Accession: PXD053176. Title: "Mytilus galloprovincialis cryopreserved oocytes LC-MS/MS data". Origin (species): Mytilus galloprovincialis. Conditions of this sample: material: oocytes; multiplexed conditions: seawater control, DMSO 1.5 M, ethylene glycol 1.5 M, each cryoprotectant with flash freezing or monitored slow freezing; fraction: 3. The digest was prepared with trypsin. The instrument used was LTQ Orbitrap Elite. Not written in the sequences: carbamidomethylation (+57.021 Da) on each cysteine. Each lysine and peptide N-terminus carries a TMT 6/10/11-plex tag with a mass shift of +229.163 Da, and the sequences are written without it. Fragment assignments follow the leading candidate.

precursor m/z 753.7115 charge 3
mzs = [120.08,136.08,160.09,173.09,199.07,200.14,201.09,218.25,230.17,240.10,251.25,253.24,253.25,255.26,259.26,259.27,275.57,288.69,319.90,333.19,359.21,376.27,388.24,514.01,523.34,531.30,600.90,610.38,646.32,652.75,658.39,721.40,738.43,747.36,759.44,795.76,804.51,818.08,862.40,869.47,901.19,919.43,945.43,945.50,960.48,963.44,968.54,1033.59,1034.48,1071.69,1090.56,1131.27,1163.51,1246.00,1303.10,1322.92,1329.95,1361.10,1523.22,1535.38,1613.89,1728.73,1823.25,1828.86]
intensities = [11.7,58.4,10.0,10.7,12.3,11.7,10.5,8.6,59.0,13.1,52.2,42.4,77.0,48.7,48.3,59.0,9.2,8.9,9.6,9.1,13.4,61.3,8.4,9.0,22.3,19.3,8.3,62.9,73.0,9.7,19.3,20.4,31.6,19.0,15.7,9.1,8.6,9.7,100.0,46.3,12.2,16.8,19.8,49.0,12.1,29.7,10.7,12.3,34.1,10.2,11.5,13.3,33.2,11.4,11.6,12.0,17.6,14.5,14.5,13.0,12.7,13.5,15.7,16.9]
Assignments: 376.27: y1 +K; 523.34: y2 +F; 610.38: y3 +S; 738.43: y4 +Q; 869.47: y5 +M; 968.54: y6 +V; 359.21: b1 +E; 531.30: b3 +TA; 646.32: b4 +D; 747.36: b5 +T; 862.40: b6 +D; 963.44: b7 +T; 1034.48: b8 +A; 1163.51: b9 +E; 721.40: y4-17; 945.43: b7-18; 120.08: imm. F; 230.17: cleaved tag
Putative peptide: ETADTDTAEQVMQSFK [confident, 99%]
Elemental formula: C90[13C]8H157N21[15N]2O35S
Theoretical neutral mass: 2258.1142 Da
Mass error: -0.7 ppm
Bonds covered: 14 of 15
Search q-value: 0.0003
Species: Mytilus galloprovincialis
Observed mass: 2258.113 Da
Order not shown by the fragments: T2-A3